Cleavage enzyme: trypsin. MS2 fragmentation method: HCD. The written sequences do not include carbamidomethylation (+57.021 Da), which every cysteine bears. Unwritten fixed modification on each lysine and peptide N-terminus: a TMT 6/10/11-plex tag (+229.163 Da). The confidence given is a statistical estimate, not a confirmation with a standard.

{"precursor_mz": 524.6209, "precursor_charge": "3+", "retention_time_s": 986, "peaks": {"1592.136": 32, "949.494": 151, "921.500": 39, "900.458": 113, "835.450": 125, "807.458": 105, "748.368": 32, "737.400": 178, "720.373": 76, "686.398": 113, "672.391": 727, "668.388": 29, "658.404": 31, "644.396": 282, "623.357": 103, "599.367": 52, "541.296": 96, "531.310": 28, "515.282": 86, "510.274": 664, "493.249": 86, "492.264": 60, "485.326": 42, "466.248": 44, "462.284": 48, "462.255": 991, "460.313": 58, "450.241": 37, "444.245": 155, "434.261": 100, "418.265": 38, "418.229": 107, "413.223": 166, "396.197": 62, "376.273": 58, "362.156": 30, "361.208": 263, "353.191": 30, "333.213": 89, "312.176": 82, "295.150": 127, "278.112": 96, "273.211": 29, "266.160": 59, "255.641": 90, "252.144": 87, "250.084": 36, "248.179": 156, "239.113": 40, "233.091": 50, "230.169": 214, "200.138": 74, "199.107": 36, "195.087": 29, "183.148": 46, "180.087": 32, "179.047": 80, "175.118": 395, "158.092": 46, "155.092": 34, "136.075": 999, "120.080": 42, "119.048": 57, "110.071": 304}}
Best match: MTPLYNLPTHR [0.99]
Modified residues: only the fixed ones
Elemental formula: C68[13C]4H115N18[15N]O18S
Matched intensity: 81%
Bond coverage: 9 of 10
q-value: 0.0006
Precursor neutral mass: 1570.841 Da
Peak assignments: 110.071 [immonium H], 136.075 [immonium Y], 158.092 [y1-NH3], 175.118 [y1], 199.107 [TP internal], 230.169 [tag ion], 239.113 [TH internal], 255.641 [y4²⁺], 278.112 [YN internal], 295.150 [y2-NH3], 312.176 [y2], 333.213 [a1], 361.208 [b1], 396.197 [y3-NH3], 413.223 [y3], 434.261 [a2], 444.245 [b2-H2O], 462.255 [b2], 492.264 [y4-H2O], 493.249 [y4-NH3], 510.274 [y4], 531.310 [a3], 541.296 [b3-H2O], 623.357 [y5], 644.396 [a4], 672.391 [b4], 720.373 [y6-NH3], 737.400 [y6], 807.458 [a5], 835.450 [b5], 900.458 [y7], 921.500 [a6], 949.494 [b6]